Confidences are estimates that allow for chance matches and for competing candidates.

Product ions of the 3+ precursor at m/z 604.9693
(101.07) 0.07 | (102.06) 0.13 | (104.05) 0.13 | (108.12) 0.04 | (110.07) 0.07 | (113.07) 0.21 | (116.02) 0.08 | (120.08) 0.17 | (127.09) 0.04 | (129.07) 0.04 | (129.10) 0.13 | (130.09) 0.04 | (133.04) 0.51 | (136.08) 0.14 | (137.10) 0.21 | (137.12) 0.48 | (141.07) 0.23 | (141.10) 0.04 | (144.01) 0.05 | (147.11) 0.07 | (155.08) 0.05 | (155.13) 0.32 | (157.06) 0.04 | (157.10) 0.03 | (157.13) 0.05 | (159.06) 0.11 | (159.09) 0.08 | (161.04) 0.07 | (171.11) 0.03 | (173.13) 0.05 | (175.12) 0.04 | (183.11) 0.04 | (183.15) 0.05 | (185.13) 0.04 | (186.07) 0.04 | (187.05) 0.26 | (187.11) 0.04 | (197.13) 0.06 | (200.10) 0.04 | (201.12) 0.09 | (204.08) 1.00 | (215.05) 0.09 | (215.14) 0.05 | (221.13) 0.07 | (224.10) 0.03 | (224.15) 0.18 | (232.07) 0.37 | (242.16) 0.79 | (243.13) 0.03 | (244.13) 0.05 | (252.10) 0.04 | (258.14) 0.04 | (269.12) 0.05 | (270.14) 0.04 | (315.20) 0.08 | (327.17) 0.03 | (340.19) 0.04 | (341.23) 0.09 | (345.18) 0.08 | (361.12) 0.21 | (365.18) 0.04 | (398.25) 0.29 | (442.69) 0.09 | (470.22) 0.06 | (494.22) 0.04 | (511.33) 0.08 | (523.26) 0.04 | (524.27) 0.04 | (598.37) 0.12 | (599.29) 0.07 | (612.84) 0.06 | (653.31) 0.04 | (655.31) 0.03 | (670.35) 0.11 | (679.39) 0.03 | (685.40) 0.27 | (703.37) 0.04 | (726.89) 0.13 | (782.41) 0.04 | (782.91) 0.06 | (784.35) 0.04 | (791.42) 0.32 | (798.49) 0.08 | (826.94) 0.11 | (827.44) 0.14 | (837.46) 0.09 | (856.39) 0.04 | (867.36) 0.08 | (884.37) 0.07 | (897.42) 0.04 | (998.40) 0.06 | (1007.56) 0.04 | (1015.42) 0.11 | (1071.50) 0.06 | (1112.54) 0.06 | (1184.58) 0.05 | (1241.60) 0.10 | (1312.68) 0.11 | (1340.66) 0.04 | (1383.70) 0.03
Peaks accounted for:
| m/z | ion |
|---|---|
| 102.06 | immonium E |
| 104.05 | immonium M |
| 113.07 | y2-NH3++ |
| 129.10 | internal GV-CO |
| 133.04 | a1 |
| 137.12 | y1-H2O |
| 155.13 | y1 |
| 157.10 | internal GV |
| 171.11 | internal LG |
| 173.13 | internal IS-CO |
| 183.11 | internal IS-H2O |
| 187.11 | internal VS |
| 201.12 | internal IS |
| 204.08 | a2 |
| 215.14 | internal EI-CO |
| 224.15 | y2-H2O |
| 232.07 | b2 |
| 242.16 | y2 |
| 243.13 | internal EI |
| 244.13 | internal GVS |
| 258.14 | internal SLG |
| 341.23 | y3 |
| 345.18 | internal SSLG |
| 361.12 | b3 |
| 398.25 | y4 |
| 442.69 | b7++ |
| 511.33 | y5 |
| 524.27 | internal EIDR(+10.01) |
| 598.37 | y6 |
| 599.29 | precursor-NH3+++ |
| 612.84 | y11++ |
| 670.35 | y12++ |
| 685.40 | y7 |
| 726.89 | y13++ |
| 782.41 | y14-H2O++ |
| 782.91 | y14-NH3++ |
| 791.42 | y14++ |
| 798.49 | y8 |
| 826.94 | y15++ |
| 827.44 | y15++ isotope |
| 867.36 | b7-NH3 |
| 998.40 | b8-NH3 |
| 1015.42 | b8 |
Suggested sequence: C(+57.02)AEIDR(+10.01)EMISSLGVSK(+8.01)
Confidence: 99%
Mods: carbamidomethylation on C1, a heavy SILAC label on R6 and a heavy SILAC label on K16 | Monoisotopic mass: 1811.8876 Da | Precursor mass error: -0.9 ppm | Protein match: DNA repair protein RAD50 (RAD50, Q92878) | Location: 133-148 | Protein's organism: Homo sapiens | Neutral mass: 1811.886 Da | Order not shown by the fragments: R6-E7

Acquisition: Sample from Homo sapiens. The study seeks nuclear proteins that bind specifically to nucleosomes carrying H2A lysine 119 monoubiquitination. Immobilised unmodified H2A or H2AK119ub1 mononucleosomes were incubated with SILAC light or heavy 293T nuclear extracts, and the pull-downs were combined and analysed in forward and label-swapped reverse experiments, each in duplicate. The sample: strain: HEK293T; material: nuclear extract pull-down; extract: mononucleosome pull-down, in-gel digest; bait: H2AK119ub1 mononucleosome and unmodified H2A mononucleosome mixed. Protein digestion was performed with trypsin. Spectra were recorded on Q Exactive using HCD fragmentation.